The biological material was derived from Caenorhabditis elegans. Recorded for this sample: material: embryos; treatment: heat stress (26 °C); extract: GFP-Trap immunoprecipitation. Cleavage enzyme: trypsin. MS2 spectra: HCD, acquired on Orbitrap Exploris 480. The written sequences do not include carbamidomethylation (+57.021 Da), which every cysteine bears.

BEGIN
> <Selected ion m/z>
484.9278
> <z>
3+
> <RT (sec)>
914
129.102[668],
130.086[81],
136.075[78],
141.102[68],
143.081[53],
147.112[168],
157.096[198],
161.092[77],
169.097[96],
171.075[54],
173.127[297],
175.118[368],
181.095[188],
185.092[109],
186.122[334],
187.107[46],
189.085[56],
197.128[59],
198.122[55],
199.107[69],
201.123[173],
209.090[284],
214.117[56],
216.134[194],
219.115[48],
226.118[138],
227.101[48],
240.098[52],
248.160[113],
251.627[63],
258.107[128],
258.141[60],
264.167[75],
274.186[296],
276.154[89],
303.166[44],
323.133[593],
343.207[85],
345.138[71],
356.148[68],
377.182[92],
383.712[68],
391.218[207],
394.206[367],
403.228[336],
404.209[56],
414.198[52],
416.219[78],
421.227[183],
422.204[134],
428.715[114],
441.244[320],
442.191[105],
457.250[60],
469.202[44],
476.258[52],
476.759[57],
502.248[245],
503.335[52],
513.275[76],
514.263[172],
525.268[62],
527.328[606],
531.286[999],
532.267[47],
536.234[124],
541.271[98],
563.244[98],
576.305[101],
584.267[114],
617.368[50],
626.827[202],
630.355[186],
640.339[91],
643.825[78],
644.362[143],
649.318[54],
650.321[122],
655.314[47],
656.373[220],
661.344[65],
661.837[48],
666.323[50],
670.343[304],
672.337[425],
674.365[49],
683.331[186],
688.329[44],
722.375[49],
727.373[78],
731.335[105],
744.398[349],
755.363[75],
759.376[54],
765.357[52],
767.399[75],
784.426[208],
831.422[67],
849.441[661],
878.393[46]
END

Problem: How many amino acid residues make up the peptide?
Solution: It contains 13 residues.

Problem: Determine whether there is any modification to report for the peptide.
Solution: None.

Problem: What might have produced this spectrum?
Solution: ISTSSKPQVNYTK
Match probability: 0.99

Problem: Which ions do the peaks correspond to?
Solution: y1-H2O = 129.102, y7 = 849.441, y12^2 = 670.343, a2 = 173.127, y11^2 = 626.827, b2 = 201.123, y1 = 147.112, y2 = 248.160, y10^2 = 576.305, y1-NH3 = 130.086, Y immonium = 136.075, y7-H2O^2 = 416.219, y7-H2O = 831.422, y12-H2O^2 = 661.344, y4 = 525.268, y12-NH3^2 = 661.837

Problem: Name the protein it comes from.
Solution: Protein lin-15B (lin-15B, Q27395), residues 120 to 132.

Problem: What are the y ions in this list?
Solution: y1, y2, y4, y7, y10, y11 and y12.